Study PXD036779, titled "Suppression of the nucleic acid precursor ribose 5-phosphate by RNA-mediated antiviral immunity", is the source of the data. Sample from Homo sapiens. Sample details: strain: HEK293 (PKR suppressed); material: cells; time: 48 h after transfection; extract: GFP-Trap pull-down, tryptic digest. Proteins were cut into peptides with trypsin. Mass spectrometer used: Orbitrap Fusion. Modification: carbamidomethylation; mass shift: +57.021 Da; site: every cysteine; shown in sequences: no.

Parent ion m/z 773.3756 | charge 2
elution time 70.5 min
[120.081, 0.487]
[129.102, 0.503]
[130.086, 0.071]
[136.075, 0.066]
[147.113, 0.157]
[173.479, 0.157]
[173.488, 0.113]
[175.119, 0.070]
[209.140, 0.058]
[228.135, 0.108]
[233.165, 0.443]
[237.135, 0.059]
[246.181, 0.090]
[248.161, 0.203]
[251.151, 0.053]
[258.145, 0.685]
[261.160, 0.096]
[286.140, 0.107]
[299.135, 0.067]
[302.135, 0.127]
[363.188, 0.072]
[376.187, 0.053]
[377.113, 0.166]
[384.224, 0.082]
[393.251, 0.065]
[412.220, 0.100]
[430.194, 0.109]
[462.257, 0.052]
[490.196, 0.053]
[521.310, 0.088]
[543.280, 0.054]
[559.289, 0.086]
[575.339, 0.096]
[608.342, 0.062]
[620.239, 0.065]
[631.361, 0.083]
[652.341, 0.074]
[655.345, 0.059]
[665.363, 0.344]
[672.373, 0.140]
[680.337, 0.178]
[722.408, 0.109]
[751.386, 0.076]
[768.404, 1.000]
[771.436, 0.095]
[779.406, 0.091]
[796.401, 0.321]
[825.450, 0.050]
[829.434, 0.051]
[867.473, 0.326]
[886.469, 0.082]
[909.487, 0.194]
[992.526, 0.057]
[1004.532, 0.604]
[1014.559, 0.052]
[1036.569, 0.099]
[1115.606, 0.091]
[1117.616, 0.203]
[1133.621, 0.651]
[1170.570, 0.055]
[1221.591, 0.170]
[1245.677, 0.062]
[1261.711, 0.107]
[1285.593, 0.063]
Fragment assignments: 147.113: y1+ +K, 246.181: y2+ +V, 393.251: y3+ +F, 521.310: y5+ +GA, 608.342: y6+ +S, 665.363: y7+ +G, 796.401: y8+ +M, 909.487: y9+ +L, 1170.570: y11+ +NM(+15.99), 1285.593: y12+ +D, 261.160: b2+ +FI, 376.187: b3+ +D, 129.102: y1-H2O+, 130.086: y1-NH3+, 992.526: y10-CH4SO+, 1221.591: y12-CH4SO+, 620.239: b5-NH3+, 233.165: a2+, 377.113: DNM(+15.99) internal, 490.196: IDNM(+15.99) internal, 120.081: immonium F
Suggested sequence: FIDNM(+15.99)LMGSGAFVK (almost certain, 99%)
Modifications: oxidation on M5
Molecular formula: C69H108N16O20S2
Explained intensity: 35%
Backbone bonds with an ion: 10 of 13
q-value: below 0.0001
Organism: Homo sapiens
Order taken from the database: F1-I2, N4-M5, G10-A11